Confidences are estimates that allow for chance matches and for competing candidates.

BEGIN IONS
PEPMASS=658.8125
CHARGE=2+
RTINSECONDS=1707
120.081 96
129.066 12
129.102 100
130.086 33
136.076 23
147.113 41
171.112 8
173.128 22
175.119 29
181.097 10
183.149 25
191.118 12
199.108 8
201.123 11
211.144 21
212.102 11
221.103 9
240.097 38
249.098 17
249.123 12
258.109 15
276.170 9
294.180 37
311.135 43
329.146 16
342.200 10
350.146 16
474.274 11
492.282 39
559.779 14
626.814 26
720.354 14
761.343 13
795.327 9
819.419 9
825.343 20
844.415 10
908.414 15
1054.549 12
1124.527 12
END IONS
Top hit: KGEM[Oxidation]DTFPTFK
How sure: likely, 75%
Marked peaks:
m/z 129.102: y1-18
m/z 120.081: immonium F
m/z 147.113: y1
m/z 492.282: y4
m/z 294.180: y2
m/z 130.086: y1-17
m/z 626.814: p-64^2
m/z 825.343: b7
m/z 761.343: b7-64
m/z 1124.527: y10-64
m/z 474.274: y4-18
m/z 276.170: y2-18

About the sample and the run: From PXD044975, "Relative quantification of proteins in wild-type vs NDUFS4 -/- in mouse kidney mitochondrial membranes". Taxon: Mus musculus. The proteins had been digested by trypsin. Acquired on Q Exactive HF with HCD.